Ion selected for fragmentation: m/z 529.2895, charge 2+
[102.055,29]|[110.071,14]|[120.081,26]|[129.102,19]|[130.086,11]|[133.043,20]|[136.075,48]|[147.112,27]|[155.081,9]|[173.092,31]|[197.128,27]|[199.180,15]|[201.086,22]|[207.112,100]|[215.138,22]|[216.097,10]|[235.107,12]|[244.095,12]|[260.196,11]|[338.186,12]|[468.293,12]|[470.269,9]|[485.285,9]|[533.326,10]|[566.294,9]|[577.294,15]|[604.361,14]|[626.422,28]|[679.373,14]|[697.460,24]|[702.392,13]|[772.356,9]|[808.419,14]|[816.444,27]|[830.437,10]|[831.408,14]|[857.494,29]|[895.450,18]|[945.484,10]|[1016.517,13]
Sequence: AEC(cam)AGPVLLK
Confidence: 99%
Other contenders: none in contention
Formula: C46H80N12O14S
Calculated mass: 1056.5638 Da
Bond coverage: 5 of 9
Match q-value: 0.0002
Measured neutral mass: 1056.564 Da
Order taken from the database: A1-E2, G5-L8
Fragment ions:
147.112	y1
260.196	y2
626.422	y6
697.460	y7
857.494	y8
201.086	b2
129.102	y1-H2O
130.086	y1-NH3
173.092	a2
102.055	imm(E)
133.043	imm(C(cam))
Likely also present: YSELEVYR (2+), giving y4 566.294, y5 679.373, y6 808.419, y7 895.450

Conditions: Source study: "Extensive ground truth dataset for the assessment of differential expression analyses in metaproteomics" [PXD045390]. Cleavage enzyme: trypsin. How were the spectra acquired? On Orbitrap Exploris 480, using HCD.